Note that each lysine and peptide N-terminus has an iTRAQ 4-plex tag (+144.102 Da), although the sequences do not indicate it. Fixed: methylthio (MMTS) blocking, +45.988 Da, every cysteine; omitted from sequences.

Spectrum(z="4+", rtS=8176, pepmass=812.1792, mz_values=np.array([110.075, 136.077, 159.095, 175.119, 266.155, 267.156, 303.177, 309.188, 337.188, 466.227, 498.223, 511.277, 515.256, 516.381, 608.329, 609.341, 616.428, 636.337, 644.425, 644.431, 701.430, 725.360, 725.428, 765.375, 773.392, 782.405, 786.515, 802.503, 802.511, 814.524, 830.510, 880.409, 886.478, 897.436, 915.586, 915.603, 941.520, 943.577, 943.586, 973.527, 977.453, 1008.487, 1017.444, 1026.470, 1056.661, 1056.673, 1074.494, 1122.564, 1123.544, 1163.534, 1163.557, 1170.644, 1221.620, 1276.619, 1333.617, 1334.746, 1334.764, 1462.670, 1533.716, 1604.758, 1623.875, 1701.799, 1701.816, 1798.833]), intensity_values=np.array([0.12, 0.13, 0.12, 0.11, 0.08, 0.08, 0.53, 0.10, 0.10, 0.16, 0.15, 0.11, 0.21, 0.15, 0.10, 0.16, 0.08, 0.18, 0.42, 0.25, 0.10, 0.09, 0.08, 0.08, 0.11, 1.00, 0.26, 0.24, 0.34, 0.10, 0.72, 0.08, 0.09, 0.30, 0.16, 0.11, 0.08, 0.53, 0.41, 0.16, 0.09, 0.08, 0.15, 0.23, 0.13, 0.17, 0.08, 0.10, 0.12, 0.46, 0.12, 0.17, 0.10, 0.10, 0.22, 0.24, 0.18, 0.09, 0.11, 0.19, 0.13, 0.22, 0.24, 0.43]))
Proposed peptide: KVQWLIYDLPPAAEGIHEDGPLPDGAR (confidence 99%)
Modified residues: only the fixed ones | Calculated mass: 3244.7124 Da | Explained intensity: 59% | Bonds covered: 20 of 26 | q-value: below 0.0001 | Source protein: YbhB/YbcL family Raf kinase inhibitor-like protein (DN052_12595, A0A2W1KCW1) | Organism: Acidithiobacillus ferrooxidans | Neutral mass: 3244.688 Da
Ion assignments:
ion	m/z
y8	782.405
b4	830.510
y3	303.177
y11	1163.534
y18	1798.833
b5	943.586
a4	802.511
y9	897.436
b3	644.431
y17	1701.816
y10	1026.470
y13	1333.617
y5	515.256
y16	1604.758
b8	1334.764
b6	1056.673
int. PPAAE	466.227
b2	516.381
y5-NH3	498.223
imm. Y	136.077
imm. W	159.095
y1	175.119
y15	1533.716
y12	1276.619
int. PPAA	337.188
y14	1462.670
y8-NH3	765.375
a3	616.428
y9-NH3	880.409
y10-H2O	1008.487

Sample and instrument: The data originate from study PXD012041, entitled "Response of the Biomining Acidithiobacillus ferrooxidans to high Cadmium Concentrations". The material is from Acidithiobacillus ferrooxidans ATCC 53993. The study asks how the biomining acidophile Acidithiobacillus ferrooxidans ATCC 53993 copes with high cadmium concentrations. Cells grown without cadmium, cells adapted to 100 mM CdSO4 and cells given a 60 min shock in 75 mM CdSO4 were compared by iTRAQ 4-plex quantitative proteomics. The three labelled samples were pooled into one mix, which was injected three times as technical replicates. Recorded for this sample: strain: ATCC 53993; material: cells; itraq mix: control (114), adapted to 100 mM CdSO4 (115), 60 min shock in 75 mM CdSO4 (116). Protease: trypsin. Instrument of acquisition: TripleTOF 5600.